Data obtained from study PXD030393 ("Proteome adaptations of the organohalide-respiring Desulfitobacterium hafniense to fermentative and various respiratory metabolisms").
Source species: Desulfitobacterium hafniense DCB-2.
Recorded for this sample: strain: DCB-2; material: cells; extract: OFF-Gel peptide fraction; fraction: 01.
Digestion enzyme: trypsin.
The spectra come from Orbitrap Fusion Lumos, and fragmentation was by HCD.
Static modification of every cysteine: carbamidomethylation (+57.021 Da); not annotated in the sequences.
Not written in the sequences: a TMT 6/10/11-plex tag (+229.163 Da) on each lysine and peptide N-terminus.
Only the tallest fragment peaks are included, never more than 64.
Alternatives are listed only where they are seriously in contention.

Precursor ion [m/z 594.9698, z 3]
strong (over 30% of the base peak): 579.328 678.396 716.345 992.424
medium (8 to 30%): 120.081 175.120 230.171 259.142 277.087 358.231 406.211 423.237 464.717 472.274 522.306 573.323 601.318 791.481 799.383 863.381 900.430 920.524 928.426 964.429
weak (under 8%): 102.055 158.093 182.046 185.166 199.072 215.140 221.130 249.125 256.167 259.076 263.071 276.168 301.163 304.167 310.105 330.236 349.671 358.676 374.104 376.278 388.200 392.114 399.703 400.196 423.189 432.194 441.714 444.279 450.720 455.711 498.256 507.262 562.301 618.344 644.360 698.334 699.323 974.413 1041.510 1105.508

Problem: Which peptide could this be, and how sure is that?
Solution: QNEDM(ox)ELVGVFTR
Estimated confidence: 99%
Could also be: none close

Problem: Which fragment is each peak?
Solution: immonium E 102.055, immonium F 120.081, y1-17 158.093, y1 175.120, int(FT-28) 221.130, intact tag 230.171, int(FT) 249.125, int(VGV) 256.167, int(M(ox)E-18) 259.076, y2-17 259.142, int(DM(ox)) 263.071, y2 276.168, int(M(ox)E) 277.087, int(GVF) 304.167, a1 330.236, b1 358.231, int(EDM(ox)-18) 374.104, int(EDM(ox)) 392.114, y3-17 406.211, y3 423.237, a2 444.279, b2 472.274, y4 522.306, y5-17 562.301, a3 573.323, y5 579.328, b3 601.318, y6 678.396, b4-18 698.334, b4-17 699.323, b4 716.345, y7 791.481, b5-64 799.383, b5 863.381, y8 920.524, b6-64 928.426, a6 964.429, b6-18 974.413, b6 992.424, b7-64 1041.510, b7 1105.508

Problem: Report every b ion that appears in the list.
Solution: b1, b2, b3, b4, b5, b6 and b7.

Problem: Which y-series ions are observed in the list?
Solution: y1, y2, y3, y4, y5, y6, y7 and y8.

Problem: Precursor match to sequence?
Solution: The calculated m/z is 594.9680, so the error is +3.1 ppm.